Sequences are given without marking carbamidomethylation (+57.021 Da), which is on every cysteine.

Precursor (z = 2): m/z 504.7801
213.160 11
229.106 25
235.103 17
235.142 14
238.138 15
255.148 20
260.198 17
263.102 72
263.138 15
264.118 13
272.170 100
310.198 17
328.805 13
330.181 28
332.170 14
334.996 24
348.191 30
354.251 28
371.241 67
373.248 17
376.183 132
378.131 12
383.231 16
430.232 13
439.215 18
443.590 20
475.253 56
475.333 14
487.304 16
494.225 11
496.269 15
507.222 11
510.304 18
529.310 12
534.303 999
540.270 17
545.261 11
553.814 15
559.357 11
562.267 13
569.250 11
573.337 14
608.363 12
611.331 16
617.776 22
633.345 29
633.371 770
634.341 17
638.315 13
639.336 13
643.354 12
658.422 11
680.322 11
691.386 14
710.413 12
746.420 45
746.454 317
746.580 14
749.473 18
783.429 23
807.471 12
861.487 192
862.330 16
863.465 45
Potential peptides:
1. FDIVYVPR, 99%
Calculated monoisotopic mass: 1007.5440 Da | Mass error: +1.6 ppm | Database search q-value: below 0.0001 | Protein's organism: Caulobacter vibrioides | Order not fixed by the main ion series: P7-R8
Explained peaks:
| m/z | ion |
|---|---|
| 213.16 | int. IV |
| 235.14 | int. VY-CO |
| 255.15 | y2-NH3 |
| 263.10 | b2 |
| 263.14 | int. VY |
| 272.17 | y2 |
| 348.19 | a3 |
| 371.24 | y3 |
| 376.18 | b3 |
| 475.25 | b4 |
| 496.27 | precursor-NH3²⁺ |
| 534.30 | y4 |
| 633.37 | y5 |
| 638.32 | b5 |
| 746.45 | y6 |
| 861.49 | y7 |

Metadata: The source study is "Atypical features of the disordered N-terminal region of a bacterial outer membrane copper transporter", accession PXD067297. Biological source: Caulobacter vibrioides NA1000. Conditions of this sample: strain: NA1000; medium: PYE. Digestion was done with trypsin. Acquisition instrument: timsTOF Pro.